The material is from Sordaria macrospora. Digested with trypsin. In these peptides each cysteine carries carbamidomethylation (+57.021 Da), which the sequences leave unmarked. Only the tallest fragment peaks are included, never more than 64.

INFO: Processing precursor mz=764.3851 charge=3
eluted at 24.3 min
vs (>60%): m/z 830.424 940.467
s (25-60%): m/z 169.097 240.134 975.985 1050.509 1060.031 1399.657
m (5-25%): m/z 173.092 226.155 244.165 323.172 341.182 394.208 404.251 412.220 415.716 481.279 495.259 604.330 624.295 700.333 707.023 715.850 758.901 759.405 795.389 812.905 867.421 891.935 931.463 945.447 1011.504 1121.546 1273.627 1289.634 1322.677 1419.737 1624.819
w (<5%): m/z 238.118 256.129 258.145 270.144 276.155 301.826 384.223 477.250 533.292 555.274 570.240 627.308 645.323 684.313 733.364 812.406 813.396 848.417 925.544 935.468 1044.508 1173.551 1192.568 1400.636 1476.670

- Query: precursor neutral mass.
  Neutral mass = 3 × (m/z − 1.00728) = 2290.133 Da.

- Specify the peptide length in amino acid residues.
  It has 22 residues.

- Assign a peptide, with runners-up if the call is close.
  TAPAAPSAPKPEEVDPEAEKEK
Estimated probability: 99%

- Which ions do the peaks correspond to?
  {"internal AP": 169.097, "b(2)": 173.092, "internal PK": 226.155, "internal APS-H2O": 238.118, "internal APA": 240.134, "internal APS": 256.129, "y(2)-H2O": 258.145, "b(3)": 270.144, "y(2)": 276.155, "b(4)-H2O": 323.172, "b(4)": 341.182, "a(5)": 384.223, "b(5)-H2O": 394.208, "y(3)": 404.251, "b(5)": 412.220, "y(7) 2+": 415.716, "internal PSAPK": 481.279, "internal PAAPSA": 495.259, "y(4)": 533.292, "internal PEAEK": 555.274, "internal PEEVD": 570.240, "y(5)": 604.330, "y(12) 2+": 700.333, "y(20) 3+": 707.023, "y(7)-H2O": 812.406, "y(14) 2+": 812.905, "y(7)-NH3": 813.396, "y(7)": 830.424, "y(15) 2+": 848.417, "y(16) 2+": 891.935, "y(17)-H2O 2+": 931.463, "y(17) 2+": 940.467, "y(8)": 945.447, "y(18) 2+": 975.985, "y(19) 2+": 1011.504, "y(20) 2+": 1060.031, "y(10)": 1173.551, "y(12)": 1399.657, "y(14)": 1624.819}